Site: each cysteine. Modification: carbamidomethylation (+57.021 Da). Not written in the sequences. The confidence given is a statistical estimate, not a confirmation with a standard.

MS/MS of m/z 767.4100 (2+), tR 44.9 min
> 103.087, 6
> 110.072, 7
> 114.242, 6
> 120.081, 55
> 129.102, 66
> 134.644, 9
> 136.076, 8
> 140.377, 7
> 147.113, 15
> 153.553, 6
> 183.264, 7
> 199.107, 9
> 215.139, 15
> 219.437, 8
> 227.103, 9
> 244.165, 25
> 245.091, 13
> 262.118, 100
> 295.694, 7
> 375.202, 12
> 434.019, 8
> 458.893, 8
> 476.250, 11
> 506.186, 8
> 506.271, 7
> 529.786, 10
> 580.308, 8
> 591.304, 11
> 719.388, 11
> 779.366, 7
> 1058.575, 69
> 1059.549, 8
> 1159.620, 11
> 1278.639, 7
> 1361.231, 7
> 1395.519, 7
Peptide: FNITPEIKSDIEK (prob. 0.99)
Chemical formula: C69H112N16O23; Precursor error: -2.1 ppm; Matched intensity: 72%; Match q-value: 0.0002; Protein's organism: Homo sapiens; Measured neutral mass: 1532.805 Da; Order not shown by the fragments: F1-N2, P5-I7, S9-E12
Fragment assignments: 262.118 = b(2)+, 1058.575 = y(9)+, 129.102 = y(1)-H2O+, 120.081 = Imm-F, 215.139 = internal-IT, 147.113 = y(1)+, 245.091 = b(2)-NH3+, 375.202 = b(3)+, 591.304 = y(5)+, 1159.620 = y(10)+, 719.388 = y(6)+, 476.250 = b(4)+, 529.786 = y(9)++, 227.103 = internal-PE, 199.107 = internal-TP, 580.308 = y(10)++

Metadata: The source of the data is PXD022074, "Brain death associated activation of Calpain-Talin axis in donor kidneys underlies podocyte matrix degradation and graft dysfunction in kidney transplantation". Biological source: Homo sapiens. The peptides come from proteins digested with trypsin. The data come from Q Exactive HF.